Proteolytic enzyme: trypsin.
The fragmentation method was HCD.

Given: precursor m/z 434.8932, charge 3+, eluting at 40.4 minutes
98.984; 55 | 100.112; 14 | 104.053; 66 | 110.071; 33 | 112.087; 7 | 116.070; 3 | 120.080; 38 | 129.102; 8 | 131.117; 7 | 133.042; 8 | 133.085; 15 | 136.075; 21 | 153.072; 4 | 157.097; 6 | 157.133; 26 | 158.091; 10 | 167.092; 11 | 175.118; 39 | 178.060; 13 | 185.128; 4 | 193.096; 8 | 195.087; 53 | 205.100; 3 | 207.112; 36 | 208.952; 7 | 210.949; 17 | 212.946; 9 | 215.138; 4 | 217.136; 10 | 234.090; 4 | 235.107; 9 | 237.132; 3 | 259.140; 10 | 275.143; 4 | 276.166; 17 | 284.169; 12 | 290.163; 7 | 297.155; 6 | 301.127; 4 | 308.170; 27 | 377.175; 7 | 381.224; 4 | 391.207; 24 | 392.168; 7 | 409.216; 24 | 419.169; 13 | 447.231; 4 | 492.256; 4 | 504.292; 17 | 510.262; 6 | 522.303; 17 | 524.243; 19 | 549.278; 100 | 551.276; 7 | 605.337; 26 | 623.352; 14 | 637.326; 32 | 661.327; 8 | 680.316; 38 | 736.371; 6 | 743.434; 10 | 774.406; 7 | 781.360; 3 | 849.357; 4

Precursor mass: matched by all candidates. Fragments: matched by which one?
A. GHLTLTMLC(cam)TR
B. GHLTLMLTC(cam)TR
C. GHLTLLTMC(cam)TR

A = GHLTLTMLC(cam)TR. The b and y ions that match come to 11 for A, 7 for B and 7 for C.

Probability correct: 99%
Interpreted peaks: 175.118 [y1] | 276.166 [y2] | 549.278 [y4] | 275.143 [y4++] | 680.316 [y5] | 781.360 [y6] | 195.087 [b2] | 308.170 [b3] | 409.216 [b4] | 522.303 [b5] | 623.352 [b6] | 158.091 [y1-NH3] | 259.140 [y2-NH3] | 419.169 [y3-NH3] | 290.163 [b3-H2O] | 391.207 [b4-H2O] | 504.292 [b5-H2O] | 605.337 [b6-H2O] | 736.371 [b7-H2O] | 167.092 [a2] | 381.224 [a4] | 215.138 [internal LT] | 104.053 [imm(M)] | 110.071 [imm(H)] | 112.087 [imm(R-NH3)] | 133.042 [imm(C(cam))]